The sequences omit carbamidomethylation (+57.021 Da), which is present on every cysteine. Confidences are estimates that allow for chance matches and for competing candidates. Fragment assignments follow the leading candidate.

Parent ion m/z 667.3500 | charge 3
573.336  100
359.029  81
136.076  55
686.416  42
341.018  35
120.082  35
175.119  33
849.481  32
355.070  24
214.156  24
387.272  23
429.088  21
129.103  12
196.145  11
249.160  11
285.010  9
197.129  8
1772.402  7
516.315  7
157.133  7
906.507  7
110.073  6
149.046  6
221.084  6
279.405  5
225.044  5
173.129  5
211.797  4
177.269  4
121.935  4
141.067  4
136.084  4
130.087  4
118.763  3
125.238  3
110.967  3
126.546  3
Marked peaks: immonium F at 120.082 | immonium Y at 136.076 | y1 at 175.119 | a2 at 214.156 | y3 at 387.272 | y4 at 516.315 | y5 at 573.336 | y6 at 686.416 | y7 at 849.481
Sequences that fit:
  QLFEKMVSGMYLGELVR (90%)
Calculated monoisotopic mass: 1999.0271 Da
Mass error: +0.5 ppm
Share of listed intensity explained: 54%
Cleavages seen: 6 of 16
Protein: Hexokinase-1 (HK1, P19367)
Protein positions: 291-307
Protein's organism: Homo sapiens
Precursor neutral mass: 1999.028 Da
Residues the ladder does not order: Q1-M10, L15-V16

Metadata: Species: Homo sapiens. The proteins had been digested by trypsin. These are HCD spectra.